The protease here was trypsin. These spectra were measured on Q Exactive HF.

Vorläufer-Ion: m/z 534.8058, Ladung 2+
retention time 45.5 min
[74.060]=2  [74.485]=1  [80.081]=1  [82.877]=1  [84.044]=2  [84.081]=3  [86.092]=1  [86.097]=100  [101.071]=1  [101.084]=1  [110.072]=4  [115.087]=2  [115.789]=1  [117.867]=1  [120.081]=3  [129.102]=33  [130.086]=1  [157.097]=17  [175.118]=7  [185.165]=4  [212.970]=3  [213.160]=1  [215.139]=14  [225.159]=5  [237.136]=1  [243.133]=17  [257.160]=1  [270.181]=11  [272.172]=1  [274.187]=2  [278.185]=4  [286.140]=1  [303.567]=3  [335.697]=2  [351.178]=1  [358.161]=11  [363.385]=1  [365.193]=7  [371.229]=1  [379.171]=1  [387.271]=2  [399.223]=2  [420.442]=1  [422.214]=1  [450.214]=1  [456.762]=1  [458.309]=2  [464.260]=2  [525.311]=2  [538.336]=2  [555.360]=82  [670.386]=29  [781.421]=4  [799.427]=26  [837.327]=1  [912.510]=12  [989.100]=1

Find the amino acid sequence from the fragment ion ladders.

The uncharged mass of the precursor at m/z 534.8058 (2+) is 1067.597 Da.

The y series is read from the C-terminus and starts from water plus a proton (19.018):
y1 175.118: +156.100 = R
y2 274.187: +99.069 = V
y3 387.271: +113.084 = L/I
y4 458.309: +71.038 = A
y5 555.360: +97.051 = P
y6 670.386: +115.026 = D
y7 799.427: +129.041 = E
y8 912.510: +113.083 = L/I
From the end of the y ladder to the whole peptide (MH+): 156.09 = a gap consistent with R, or G + V

b ladder, read from the N-terminal end, beginning with a proton (1.007):
b 157.097: +156.090 = a gap consistent with R, or G + V
b 270.181: +113.084 = L/I
b 399.223: +129.042 = E

These singly charged ions give only part of the sequence: <gap 156.090>LEDPALVR. L = Leu or Ile.

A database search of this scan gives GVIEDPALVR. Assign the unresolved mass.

Gap 156.090 -> GV (156.090)
Calculated mass 1067.598 Da; observed 1067.597 Da.

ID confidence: high, 99%
Peaks accounted for:
175.12,y1
274.19,y2
387.27,y3
458.31,y4
555.36,y5
278.19,y5^2
670.39,y6
335.70,y6^2
799.43,y7
912.51,y8
456.76,y8^2
157.10,b2
270.18,b3
399.22,b4
257.16,y2-NH3
538.34,y5-NH3
781.42,y7-H2O
129.10,a2
371.23,a4
185.17,int. VI-CO
213.16,int. VI
215.14,int. IE-CO
243.13,int. IE
358.16,int. IED
84.04,imm E-H2O
86.10,imm L/I